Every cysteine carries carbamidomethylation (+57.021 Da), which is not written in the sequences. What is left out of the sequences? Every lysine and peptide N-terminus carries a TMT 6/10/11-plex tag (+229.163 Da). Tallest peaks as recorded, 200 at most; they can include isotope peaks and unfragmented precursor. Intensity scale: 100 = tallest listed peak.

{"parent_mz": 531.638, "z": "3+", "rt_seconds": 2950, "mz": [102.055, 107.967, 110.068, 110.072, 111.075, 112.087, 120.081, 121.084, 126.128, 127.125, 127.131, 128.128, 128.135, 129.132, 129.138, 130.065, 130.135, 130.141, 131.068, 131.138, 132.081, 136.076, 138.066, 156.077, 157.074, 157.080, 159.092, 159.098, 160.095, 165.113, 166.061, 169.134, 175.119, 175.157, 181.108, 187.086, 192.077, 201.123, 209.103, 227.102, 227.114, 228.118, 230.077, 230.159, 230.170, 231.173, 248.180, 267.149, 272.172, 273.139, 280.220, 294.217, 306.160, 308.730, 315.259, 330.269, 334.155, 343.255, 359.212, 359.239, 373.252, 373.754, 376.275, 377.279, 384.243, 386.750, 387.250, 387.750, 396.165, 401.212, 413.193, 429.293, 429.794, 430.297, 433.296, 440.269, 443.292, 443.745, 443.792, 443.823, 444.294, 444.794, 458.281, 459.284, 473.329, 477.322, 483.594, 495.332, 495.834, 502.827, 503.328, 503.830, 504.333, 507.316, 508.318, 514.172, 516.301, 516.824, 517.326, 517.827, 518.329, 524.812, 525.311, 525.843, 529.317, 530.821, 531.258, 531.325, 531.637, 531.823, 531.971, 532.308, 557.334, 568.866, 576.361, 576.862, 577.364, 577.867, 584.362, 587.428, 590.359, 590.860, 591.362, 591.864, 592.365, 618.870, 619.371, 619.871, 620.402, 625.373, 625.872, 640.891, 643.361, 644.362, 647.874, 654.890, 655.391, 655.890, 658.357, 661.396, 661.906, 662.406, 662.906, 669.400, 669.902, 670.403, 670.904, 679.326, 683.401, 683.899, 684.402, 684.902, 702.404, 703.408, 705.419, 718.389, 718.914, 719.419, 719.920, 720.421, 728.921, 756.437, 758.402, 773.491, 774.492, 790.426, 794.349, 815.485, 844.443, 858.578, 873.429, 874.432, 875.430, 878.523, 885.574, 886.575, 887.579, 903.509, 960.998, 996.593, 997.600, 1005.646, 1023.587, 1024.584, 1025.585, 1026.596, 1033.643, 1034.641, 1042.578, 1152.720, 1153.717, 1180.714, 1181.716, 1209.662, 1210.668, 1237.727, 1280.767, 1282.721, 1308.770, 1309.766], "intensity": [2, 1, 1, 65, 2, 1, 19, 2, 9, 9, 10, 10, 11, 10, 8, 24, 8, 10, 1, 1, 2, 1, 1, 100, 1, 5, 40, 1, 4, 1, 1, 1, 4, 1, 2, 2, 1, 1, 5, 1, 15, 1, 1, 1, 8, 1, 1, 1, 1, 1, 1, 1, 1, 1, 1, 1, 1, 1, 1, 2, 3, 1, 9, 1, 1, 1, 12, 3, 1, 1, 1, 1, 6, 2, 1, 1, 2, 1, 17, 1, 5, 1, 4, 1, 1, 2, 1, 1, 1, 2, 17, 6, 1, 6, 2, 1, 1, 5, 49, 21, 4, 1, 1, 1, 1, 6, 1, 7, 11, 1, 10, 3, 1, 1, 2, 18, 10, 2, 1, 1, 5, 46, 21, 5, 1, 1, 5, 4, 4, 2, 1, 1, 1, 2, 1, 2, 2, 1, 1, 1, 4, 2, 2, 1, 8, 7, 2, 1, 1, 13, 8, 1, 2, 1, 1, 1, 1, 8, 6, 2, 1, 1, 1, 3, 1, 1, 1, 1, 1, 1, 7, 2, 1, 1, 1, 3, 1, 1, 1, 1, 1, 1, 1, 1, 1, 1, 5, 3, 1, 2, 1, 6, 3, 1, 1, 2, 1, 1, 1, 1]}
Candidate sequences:
- KGELFFWAH 0.99
PTMs: only the fixed ones
Chemical formula: C73[13C]8H115N15[15N]2O16
From protein: Hemocyanin subunit 1 (A0A8K1X2Y2)
Location: 214-222
Termini: one end was not made by the enzyme
Order taken from the database: G2-E3
What each peak is: imm. E (102.055); imm. H (110.072); imm. H isotope (111.075); imm. F (120.081); imm. F isotope (121.084); reporter ion (126.128); reporter ion (127.125); reporter ion (127.131); reporter ion (128.128); reporter ion (128.135); reporter ion (129.132); reporter ion (129.138); reporter ion (130.135); reporter ion (130.141); reporter ion (131.138); y1-H2O+ (138.066); y1+ (156.077); y1+ isotope (157.080); imm. W (159.092); imm. W isotope (160.095); y2-H2O+ (209.103); y2+ (227.114); y2+ isotope (228.118); cleaved tag (230.170); cleaved tag isotope (231.173); b1++ (294.217); internal-FW-CO (306.160); internal-FW (334.155); b3++ (387.250); b3++ isotope (387.750); y3+ (413.193); b4++ (443.792); b4++ isotope (444.294); b4++ 2nd isotope (444.794); b5++ (517.326); b5++ isotope (517.827); b5++ 2nd isotope (518.329); p+++ (531.637); p+++ isotope (531.971); p+++ 2nd isotope (532.308); b1+ (587.428); b6++ (590.860); b6++ isotope (591.362); b6++ 2nd isotope (591.864); b6++ 3rd isotope (592.365); b7++ (683.899); b7++ isotope (684.402); b7++ 2nd isotope (684.902); b8++ (719.419); b8++ isotope (719.920); b8++ 2nd isotope (720.421); b3+ (773.491); b3+ isotope (774.492); a4+ (858.578); b4+ (886.575); b4+ isotope (887.579); a5+ (1005.646); b5+ (1033.643); b5+ isotope (1034.641); a6+ (1152.720); a6+ isotope (1153.717); b6+ (1180.714); b6+ isotope (1181.716)

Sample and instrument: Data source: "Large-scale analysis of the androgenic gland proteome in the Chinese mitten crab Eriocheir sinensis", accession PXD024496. Source species: Eriocheir sinensis. Proteins were cut into peptides with trypsin. Instrument: Q Exactive HF (fragmentation by HCD).